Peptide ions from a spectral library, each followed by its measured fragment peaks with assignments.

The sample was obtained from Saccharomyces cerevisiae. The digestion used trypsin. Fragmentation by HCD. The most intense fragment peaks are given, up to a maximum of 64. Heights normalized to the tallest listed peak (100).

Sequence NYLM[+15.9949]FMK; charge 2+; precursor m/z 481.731
101.934 4
105.613 5
110.072 13
120.082 41 Imm-F
129.066 5
129.103 27 y1-H2O
130.066 7
130.087 14 y1-NH3
136.076 100 Imm-Y
146.061 13
147.113 27 y1
159.092 31
168.252 4
168.607 5
169.098 5
173.130 9
175.120 7
180.103 10
188.072 12
189.811 4
191.083 8
197.131 7
205.099 7
233.092 11
247.107 24
250.120 51 a2
251.553 4
264.122 6
272.175 6
278.118 10 b2
278.154 10 y2
282.121 11
294.182 6
305.153 5
344.200 5
360.196 6
389.810 8
408.197 15 y3-NH3
424.270 9
425.222 18 y3
429.251 6
432.700 7
433.213 5
445.795 7
454.351 31
463.807 7
463.948 5
464.279 9
508.261 17 y4-CH4SO
527.239 8
535.811 5
555.223 6
556.221 6
559.224 5
572.257 14 y4
573.268 7
593.323 7
621.343 25 y5-CH4SO
623.341 10
670.391 5
685.345 20 y5
794.393 8
858.400 14
867.492 6
Conf.: confident